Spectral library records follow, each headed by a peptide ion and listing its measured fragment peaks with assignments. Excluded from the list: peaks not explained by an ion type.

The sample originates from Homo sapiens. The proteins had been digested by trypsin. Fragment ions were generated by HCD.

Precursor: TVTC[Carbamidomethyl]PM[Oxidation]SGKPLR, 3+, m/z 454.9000
173.129(10000) (a2)
175.119(1428) (y1)
201.124(2117) (b2)
234.091(764) (internal-TC[Carbamidomethyl]-CO)
245.096(569) (internal-PM[Oxidation])
262.086(1296) (internal-TC[Carbamidomethyl])
385.257(878) (y3)
419.251(1531) (y8-CH4SO++)
451.250(6729) (y8++)
499.267(742) (y9-CH4SO++)
531.265(1020) (y9++)
549.790(435) (y10-CH4SO++)
570.372(526) (y5)
581.790(2338) (y10++)
657.405(648) (y6)
837.494(1407) (y8-CH4SO)
901.495(2378) (y8)
Estimated probability: 99%

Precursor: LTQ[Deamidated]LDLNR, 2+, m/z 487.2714
175.120(1621) (y1)
187.145(3840) (a2)
197.129(3120) (b2-H2O)
203.103(848) (internal-TQ[Deamidated]-CO)
213.088(575) (internal-TQ[Deamidated]-H2O)
215.140(2374) (b2)
231.098(922) (internal-TQ[Deamidated])
272.136(709) (y2-NH3)
289.163(1054) (y2)
326.173(1401) (b3-H2O)
344.182(528) (b3)
402.248(4666) (y3)
517.275(4922) (y4)
630.360(6245) (y5)
741.392(1476) (y6-H2O)
759.402(10000) (y6)
842.439(566) (y7-H2O)
860.451(4993) (y7)
Estimated probability: 99%

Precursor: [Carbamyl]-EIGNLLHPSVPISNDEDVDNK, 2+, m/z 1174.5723
110.071(5674) (imm. H)
129.102(6328) (y1-H2O)
130.086(953) (y1-NH3)
173.055(2239) (b1)
235.119(2217) (internal-HP)
244.129(1262) (y2-NH3)
251.149(1010) (internal-LH)
261.156(6846) (y2)
285.156(5898) (internal-IGN)
286.141(1613) (b2)
343.162(1825) (b3)
360.104(1077) (internal-DED)
376.183(1462) (y3)
398.241(1337) (internal-IGNL)
440.178(1754) (b4-NH3)
457.204(4255) (b4)
475.252(1510) (y4)
527.248(1316) (internal-PISND)
553.259(1084) (b5-NH3)
570.288(10000) (b5)
590.277(925) (y5)
656.292(1023) (internal-PISNDE)
719.322(1310) (y6)
820.429(1989) (b7)
1035.416(936) (y9)
1245.555(1364) (y11)
Estimated probability: 99%

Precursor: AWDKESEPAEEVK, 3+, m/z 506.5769
129.103(5332) (y1-H2O)
130.087(1532) (y1-NH3)
141.103(1237) (internal-PA-CO)
147.114(2715) (y1)
159.092(1604) (imm. W)
169.098(1785) (internal-PA)
201.087(1199) (internal-AE)
230.130(5122) (a2)
244.130(1700) (internal-DK)
246.182(4541) (y2)
258.124(3455) (b2)
259.094(1294) (internal-EE)
298.141(2366) (internal-EPA)
330.132(1459) (internal-AEE)
336.683(3906) (y6++)
357.214(1501) (y3-H2O)
375.223(1031) (y3)
427.184(5854) (internal-EPAE)
486.261(1051) (y4-H2O)
504.270(2264) (y4)
526.254(2173) (internal-PAEEV)
575.306(4380) (y5)
672.360(10000) (y6)
888.434(1332) (y8)
1017.479(1362) (y9)
Estimated probability: 99%

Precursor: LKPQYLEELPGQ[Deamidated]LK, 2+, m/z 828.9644
129.102(7935) (y1-H2O)
136.075(1747) (imm. Y)
147.113(1176) (y1)
198.124(470) (internal-PQ-CO)
226.118(4050) (internal-PQ)
242.186(1628) (b2)
260.196(1864) (y2)
389.182(2352) (internal-PQY)
502.266(493) (internal-PQYL)
543.312(4031) (y5)
656.396(619) (y6)
699.865(737) (y12-NH3++)
708.372(10000) (y12++)
772.417(1315) (y13++)
785.442(454) (y7)
914.480(1394) (y8)
1027.558(1857) (y9)
1190.633(2817) (y10)
1318.664(523) (y11)
1415.751(4688) (y12)
Estimated probability: 99%